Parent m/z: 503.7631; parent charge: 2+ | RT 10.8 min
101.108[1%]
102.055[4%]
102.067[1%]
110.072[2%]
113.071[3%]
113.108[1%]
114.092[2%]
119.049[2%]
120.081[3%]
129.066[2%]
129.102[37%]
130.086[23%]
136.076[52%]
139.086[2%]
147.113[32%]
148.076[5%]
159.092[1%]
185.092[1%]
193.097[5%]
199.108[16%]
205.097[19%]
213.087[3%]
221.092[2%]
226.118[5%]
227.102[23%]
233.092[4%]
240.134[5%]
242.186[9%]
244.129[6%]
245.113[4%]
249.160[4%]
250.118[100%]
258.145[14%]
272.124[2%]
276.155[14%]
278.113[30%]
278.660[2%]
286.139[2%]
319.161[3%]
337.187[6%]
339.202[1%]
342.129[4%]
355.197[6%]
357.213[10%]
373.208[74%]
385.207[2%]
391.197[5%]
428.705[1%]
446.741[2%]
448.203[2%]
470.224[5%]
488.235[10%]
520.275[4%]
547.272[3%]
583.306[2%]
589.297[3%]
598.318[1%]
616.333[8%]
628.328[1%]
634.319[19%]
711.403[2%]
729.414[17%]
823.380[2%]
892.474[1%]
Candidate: (cam)-GYLKDPEK (prob. 0.90)
Molecular formula: C45H71N11O15 | Mass error: -1.5 ppm | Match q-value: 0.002 | Protein: Long-chain-fatty-acid--CoA ligase 5 (Acsl5, Q8JZR0) | Taxon: Mus musculus | Measured neutral mass: 1005.512 Da | Order not fixed by the main ion series: none
Assignments:
m/z 101.108: immonium K
m/z 102.055: immonium E
m/z 129.102: y1-H2O
m/z 130.086: y1-NH3
m/z 136.076: immonium Y
m/z 147.113: y1
m/z 185.092: internal DP-CO
m/z 199.108: internal PE-CO
m/z 213.087: internal DP
m/z 227.102: internal PE
m/z 242.186: internal LK
m/z 244.129: internal KD
m/z 250.118: a2
m/z 258.145: y2-H2O
m/z 276.155: y2
m/z 278.113: b2
m/z 342.129: internal DPE
m/z 355.197: y3-H2O
m/z 357.213: internal LKD
m/z 373.208: y3
m/z 391.197: b3
m/z 446.741: y7^2
m/z 470.224: y4-H2O
m/z 488.235: y4
m/z 520.275: internal YLKD
m/z 598.318: y5-H2O
m/z 616.333: y5
m/z 634.319: b5
m/z 711.403: y6-H2O
m/z 729.414: y6
m/z 892.474: y7

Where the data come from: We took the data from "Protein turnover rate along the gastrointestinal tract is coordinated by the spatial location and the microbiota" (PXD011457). The sample was prepared from Mus musculus. Conditions of this sample: fraction: SAX fraction pH 3. The enzyme used for digestion was trypsin. Dissociation method: HCD.